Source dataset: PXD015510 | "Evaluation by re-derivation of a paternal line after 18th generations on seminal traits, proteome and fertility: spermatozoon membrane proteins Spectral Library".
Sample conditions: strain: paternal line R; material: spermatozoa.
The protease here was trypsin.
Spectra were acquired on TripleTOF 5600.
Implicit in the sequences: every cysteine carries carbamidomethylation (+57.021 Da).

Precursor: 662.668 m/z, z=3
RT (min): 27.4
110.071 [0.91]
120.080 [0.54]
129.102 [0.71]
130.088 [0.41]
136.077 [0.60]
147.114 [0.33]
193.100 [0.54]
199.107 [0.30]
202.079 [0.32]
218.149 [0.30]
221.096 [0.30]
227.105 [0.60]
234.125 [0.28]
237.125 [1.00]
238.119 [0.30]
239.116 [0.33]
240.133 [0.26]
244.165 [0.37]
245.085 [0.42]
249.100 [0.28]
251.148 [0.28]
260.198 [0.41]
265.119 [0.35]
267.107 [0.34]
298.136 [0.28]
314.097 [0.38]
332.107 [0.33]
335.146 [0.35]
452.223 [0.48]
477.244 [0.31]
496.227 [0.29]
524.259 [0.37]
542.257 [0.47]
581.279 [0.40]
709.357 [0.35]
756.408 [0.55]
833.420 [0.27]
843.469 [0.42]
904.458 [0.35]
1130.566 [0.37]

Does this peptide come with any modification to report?
None.

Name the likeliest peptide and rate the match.
NSIHEKFPEASEDELLK (confidence 99%)

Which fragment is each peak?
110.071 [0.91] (imm. H)
120.080 [0.54] (imm. F)
129.102 [0.71] (y1-H2O)
130.088 [0.41] (y1-NH3)
136.077 [0.60] (n/a)
147.114 [0.33] (y1)
193.100 [0.54] (n/a)
199.107 [0.30] (n/a)
202.079 [0.32] (b2)
218.149 [0.30] (n/a)
221.096 [0.30] (n/a)
227.105 [0.60] (n/a)
234.125 [0.28] (n/a)
237.125 [1.00] (n/a)
238.119 [0.30] (n/a)
239.116 [0.33] (n/a)
240.133 [0.26] (n/a)
244.165 [0.37] (n/a)
245.085 [0.42] (n/a)
249.100 [0.28] (n/a)
251.148 [0.28] (n/a)
260.198 [0.41] (y2)
265.119 [0.35] (n/a)
267.107 [0.34] (n/a)
298.136 [0.28] (b3-NH3)
314.097 [0.38] (internal SED-H2O)
332.107 [0.33] (internal SED)
335.146 [0.35] (n/a)
452.223 [0.48] (b4)
477.244 [0.31] (b8++)
496.227 [0.29] (n/a)
524.259 [0.37] (n/a)
542.257 [0.47] (n/a)
581.279 [0.40] (b5)
709.357 [0.35] (b6)
756.408 [0.55] (n/a)
833.420 [0.27] (y7)
843.469 [0.42] (n/a)
904.458 [0.35] (y8)
1130.566 [0.37] (y10)

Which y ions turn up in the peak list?
y1, y2, y7, y8 and y10.